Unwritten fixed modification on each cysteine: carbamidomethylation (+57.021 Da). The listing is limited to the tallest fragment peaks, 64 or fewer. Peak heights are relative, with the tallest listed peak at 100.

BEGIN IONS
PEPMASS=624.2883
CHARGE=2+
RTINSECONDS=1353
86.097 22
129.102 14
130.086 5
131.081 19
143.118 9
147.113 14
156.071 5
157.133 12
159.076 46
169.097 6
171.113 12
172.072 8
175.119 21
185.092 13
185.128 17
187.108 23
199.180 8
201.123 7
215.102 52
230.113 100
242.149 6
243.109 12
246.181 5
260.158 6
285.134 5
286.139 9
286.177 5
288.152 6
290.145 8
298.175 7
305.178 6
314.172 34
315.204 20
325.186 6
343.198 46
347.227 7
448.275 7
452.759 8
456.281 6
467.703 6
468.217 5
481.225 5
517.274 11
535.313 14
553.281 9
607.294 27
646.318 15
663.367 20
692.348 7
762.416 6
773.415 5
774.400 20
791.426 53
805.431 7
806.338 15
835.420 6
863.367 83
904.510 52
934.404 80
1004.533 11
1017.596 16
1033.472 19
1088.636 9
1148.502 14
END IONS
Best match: VDVAGCENLDR
Confidence in the match: 0.99
Theoretical neutral mass: 1246.5612 Da
Source protein: MD-2-related lipid-recognition domain-containing protein (PSYICH_LOCUS3732, A0A9P0G5H9)
Observed mass: 1246.562 Da
Stretches of unproven order: N8-L9
Labelled peaks:
- imm(L/I), 86.097
- y1, 175.119
- a2, 187.108
- b2, 215.102
- int DVA, 286.139
- a3, 286.177
- y2, 290.145
- b3, 314.172
- y8^2+, 467.703
- y4, 517.274
- y5, 646.318
- y6, 806.338
- y7, 863.367
- y8, 934.404
- y9, 1033.472
- y10, 1148.502

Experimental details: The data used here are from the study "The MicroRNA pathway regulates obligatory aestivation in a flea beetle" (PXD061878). The sample was taken from Psylliodes chrysocephalus. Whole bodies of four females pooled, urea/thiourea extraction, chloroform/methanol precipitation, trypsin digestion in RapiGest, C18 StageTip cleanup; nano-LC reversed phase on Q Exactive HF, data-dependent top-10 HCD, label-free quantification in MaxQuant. Conditions of this sample: material: whole body, adult females (pool of 4). Proteolysis: trypsin. Fragmentation method: HCD.